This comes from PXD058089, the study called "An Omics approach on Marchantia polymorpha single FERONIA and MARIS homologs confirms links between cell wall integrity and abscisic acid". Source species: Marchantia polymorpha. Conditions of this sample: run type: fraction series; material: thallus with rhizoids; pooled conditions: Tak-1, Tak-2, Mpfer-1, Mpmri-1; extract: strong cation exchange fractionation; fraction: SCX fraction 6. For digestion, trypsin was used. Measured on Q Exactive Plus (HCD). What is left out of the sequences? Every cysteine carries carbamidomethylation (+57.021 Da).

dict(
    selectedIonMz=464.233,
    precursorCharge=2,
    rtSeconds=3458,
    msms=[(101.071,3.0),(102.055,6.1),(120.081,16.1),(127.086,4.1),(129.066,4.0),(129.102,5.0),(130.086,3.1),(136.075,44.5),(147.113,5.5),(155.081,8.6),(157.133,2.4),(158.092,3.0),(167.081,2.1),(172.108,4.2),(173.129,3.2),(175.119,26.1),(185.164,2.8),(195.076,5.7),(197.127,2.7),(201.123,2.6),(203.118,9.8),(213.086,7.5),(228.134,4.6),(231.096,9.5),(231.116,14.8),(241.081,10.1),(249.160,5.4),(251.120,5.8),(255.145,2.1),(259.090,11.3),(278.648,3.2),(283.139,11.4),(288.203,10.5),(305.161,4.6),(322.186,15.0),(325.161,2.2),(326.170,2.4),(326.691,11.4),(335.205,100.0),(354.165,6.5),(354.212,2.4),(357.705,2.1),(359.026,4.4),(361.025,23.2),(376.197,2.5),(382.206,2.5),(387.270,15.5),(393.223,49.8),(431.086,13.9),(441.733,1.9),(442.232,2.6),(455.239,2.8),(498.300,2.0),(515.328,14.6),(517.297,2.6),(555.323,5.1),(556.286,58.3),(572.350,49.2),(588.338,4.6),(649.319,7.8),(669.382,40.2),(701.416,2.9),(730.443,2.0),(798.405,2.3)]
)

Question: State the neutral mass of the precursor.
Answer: In daltons, 926.451, from (m/z − 1.00728) × 2.

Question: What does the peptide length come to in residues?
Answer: 7 residues.

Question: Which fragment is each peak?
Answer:
* 102.055 = a1
* 120.081 = imm(F)
* 136.075 = imm(Y)
* 158.092 = y1-NH3
* 175.119 = y1
* 231.096 = a2
* 241.081 = b2-H2O
* 259.090 = b2
* 278.648 = y4²⁺
* 305.161 = y2-NH3
* 322.186 = y2
* 354.165 = b3-H2O
* 376.197 = y3-NH3
* 393.223 = y3
* 556.286 = y4
* 798.405 = y6

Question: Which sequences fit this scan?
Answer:
#1 EELYAFR, 0.99

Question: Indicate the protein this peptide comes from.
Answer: Spermatogenesis-associated protein 20-like TRX domain-containing protein (AXG93_369s1010, A0A176VST0), residues 589 to 595; the same sequence is also encoded elsewhere (other genes: 1).

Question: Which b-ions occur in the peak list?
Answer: b2.

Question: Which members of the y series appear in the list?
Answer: y1, y2, y3, y4 and y6.

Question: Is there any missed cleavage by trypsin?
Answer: No missed cleavages.